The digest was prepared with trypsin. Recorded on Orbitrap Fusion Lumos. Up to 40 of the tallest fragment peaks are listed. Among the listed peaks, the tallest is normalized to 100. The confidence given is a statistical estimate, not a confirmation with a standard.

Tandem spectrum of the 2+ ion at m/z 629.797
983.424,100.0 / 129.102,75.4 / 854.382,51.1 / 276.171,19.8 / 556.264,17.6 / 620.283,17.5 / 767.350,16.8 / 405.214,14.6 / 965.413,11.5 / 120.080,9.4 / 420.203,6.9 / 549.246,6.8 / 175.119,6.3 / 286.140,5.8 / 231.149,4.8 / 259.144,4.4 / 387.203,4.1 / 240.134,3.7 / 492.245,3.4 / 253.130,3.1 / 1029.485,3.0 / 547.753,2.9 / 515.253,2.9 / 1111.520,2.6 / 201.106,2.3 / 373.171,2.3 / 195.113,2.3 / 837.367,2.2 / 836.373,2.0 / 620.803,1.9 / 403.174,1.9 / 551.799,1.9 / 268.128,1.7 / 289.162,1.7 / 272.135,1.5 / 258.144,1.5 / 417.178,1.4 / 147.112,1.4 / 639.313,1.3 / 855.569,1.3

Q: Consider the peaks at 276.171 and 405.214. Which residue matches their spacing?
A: The spacing of 129.043 matches glutamate (E), whose residue mass is 129.043.

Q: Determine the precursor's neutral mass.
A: The neutral mass is 1257.579 Da, from (m/z − 1.00728) × 2.

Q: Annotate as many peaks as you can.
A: 175.119 [y1 +R], 289.162 [y2 +N], 420.203 [y3 +M], 549.246 [y4 +E], 620.283 [y5 +A], 767.350 [y6 +F], 854.382 [y7 +S], 983.424 [y8 +E], 1111.520 [y9 +K], 556.264 [y9++], 276.171 [b2 +FK], 405.214 [b3 +E], 492.245 [b4 +S], 639.313 [b5 +F], 272.135 [y2-NH3], 403.174 [y3-NH3], 836.373 [y7-H2O], 965.413 [y8-H2O], 547.753 [y9-NH3++], 259.144 [b2-NH3], 387.203 [b3-H2O], 240.134 [int. KE-H2O], 258.144 [int. KE], 120.080 [imm(F)]

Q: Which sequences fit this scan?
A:
  FKESFAEMNR, probability 0.99

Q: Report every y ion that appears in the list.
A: y1, y2, y3, y4, y5, y6, y7, y8 and y9.

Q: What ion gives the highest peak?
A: At m/z 983.424 the ion is y8, which denotes the last 8 residues (ESFAEMNR), charge 1+.

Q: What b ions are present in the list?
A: b2, b3, b4 and b5.

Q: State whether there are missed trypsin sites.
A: The count is 1, after K2.